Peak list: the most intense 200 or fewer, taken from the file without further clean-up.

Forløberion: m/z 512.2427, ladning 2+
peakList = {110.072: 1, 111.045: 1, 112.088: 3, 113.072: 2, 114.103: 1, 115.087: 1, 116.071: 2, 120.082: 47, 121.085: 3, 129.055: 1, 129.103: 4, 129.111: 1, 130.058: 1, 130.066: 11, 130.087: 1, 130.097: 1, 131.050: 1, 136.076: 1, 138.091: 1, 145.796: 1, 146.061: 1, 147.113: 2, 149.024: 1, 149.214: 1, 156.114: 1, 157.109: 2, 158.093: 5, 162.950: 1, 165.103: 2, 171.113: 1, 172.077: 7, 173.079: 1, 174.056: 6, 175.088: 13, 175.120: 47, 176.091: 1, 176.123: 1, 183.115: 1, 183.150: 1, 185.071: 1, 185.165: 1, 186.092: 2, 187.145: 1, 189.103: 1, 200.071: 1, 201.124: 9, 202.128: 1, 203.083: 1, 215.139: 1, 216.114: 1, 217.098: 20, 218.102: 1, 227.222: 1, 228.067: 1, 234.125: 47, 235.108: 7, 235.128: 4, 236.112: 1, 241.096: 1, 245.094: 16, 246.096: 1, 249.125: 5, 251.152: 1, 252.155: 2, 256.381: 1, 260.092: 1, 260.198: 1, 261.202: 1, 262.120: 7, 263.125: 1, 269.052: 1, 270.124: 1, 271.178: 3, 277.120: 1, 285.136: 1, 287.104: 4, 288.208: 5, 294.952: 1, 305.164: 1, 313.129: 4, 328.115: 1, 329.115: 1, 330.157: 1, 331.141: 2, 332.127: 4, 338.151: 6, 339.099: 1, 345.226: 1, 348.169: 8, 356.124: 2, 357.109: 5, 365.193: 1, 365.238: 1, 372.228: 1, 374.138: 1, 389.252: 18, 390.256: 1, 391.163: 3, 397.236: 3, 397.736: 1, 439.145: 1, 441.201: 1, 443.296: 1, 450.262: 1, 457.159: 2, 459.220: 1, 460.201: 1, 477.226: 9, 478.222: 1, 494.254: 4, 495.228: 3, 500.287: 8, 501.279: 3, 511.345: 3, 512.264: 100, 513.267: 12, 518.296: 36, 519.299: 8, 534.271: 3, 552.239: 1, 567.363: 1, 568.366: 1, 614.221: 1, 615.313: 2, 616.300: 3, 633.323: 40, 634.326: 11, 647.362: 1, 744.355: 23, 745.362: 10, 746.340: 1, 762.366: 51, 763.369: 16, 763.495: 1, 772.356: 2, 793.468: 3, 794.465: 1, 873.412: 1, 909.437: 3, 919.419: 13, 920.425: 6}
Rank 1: NFEDETIR, secure, 99%
Modifications: none
Calculated monoisotopic mass: 1022.4669 Da
Explained intensity: 56%
Bond coverage: 7 of 7
Protein: 2'-5'-oligoadenylate synthase 2 (OAS2, P29728)
Protein's organism: Homo sapiens
Neutral mass: 1022.471 Da
Fragment annotation:
m/z 112.088: imm R-NH3
m/z 120.082: imm F
m/z 121.085: imm F iso1
m/z 157.109: y1-H2O
m/z 158.093: y1-NH3
m/z 175.120: y1
m/z 176.123: y1 iso1
m/z 187.145: int. TI-CO
m/z 215.139: int. TI
m/z 234.125: a2
m/z 235.128: a2 iso1
m/z 245.094: b2-NH3
m/z 246.096: b2-NH3 iso1
m/z 249.125: int. FE-CO
m/z 262.120: b2
m/z 263.125: b2 iso1
m/z 271.178: y2-NH3
m/z 277.120: int. FE
m/z 288.208: y2
m/z 372.228: y3-NH3
m/z 374.138: b3-NH3
m/z 389.252: y3
m/z 390.256: y3 iso1
m/z 391.163: b3
m/z 500.287: y4-H2O
m/z 518.296: y4
m/z 519.299: y4 iso1
m/z 615.313: y5-H2O
m/z 616.300: y5-NH3
m/z 633.323: y5
m/z 634.326: y5 iso1
m/z 744.355: y6-H2O
m/z 745.362: y6-H2O iso1
m/z 762.366: y6
m/z 763.369: y6 iso1
m/z 909.437: y7

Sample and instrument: Taxonomy: Homo sapiens. These are HCD spectra.